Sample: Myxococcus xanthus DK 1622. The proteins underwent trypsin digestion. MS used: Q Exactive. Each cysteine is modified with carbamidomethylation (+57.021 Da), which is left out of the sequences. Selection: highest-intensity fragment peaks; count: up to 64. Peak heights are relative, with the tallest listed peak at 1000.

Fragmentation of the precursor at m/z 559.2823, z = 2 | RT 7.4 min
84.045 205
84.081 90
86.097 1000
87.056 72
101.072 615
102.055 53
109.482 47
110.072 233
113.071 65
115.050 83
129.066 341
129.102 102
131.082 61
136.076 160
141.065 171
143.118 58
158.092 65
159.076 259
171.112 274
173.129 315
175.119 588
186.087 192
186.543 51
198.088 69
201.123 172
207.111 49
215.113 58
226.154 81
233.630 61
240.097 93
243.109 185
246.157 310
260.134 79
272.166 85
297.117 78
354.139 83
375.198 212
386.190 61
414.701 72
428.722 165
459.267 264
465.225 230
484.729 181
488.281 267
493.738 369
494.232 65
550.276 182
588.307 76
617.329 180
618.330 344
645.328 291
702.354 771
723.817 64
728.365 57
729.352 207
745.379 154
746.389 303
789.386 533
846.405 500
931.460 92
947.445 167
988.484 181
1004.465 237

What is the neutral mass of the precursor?
1116.550 Da, which is the difference m/z − 1.00728 multiplied by 2.

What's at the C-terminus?
Arginine, written R.

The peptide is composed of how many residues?
12 residues in total.

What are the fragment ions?
175.119 = y1+; 459.267 = y4+; 588.307 = y5+; 645.328 = y6+; 702.354 = y7+; 789.386 = y8+; 846.405 = y9+; 947.445 = y10+; 1004.465 = y11+; 171.112 = b2+; 158.092 = y1-NH3+; 386.190 = y8-H2O++; 414.701 = y9-H2O++; 465.225 = y10-H2O++; 493.738 = y11-H2O++; 494.232 = y11-NH3++; 143.118 = a2+; 550.276 = precursor-H2O++; 87.056 = GG-CO internal; 115.050 = GG internal; 131.082 = GT-CO internal; 141.065 = GT-H2O internal; 159.076 = GT internal; 186.087 = GQ internal; 84.045 = immonium E-H2O; 86.097 = immonium L/I; 101.072 = immonium Q; 102.055 = immonium E

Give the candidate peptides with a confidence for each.
LGTGSGGEGQVR
Chance of being right: 99%
Other contenders: none

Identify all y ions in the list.
y1, y4, y5, y6, y7, y8, y9, y10 and y11.

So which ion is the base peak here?
Ion immonium L/I is the peak at m/z 86.097: the immonium ion of leucine or isoleucine.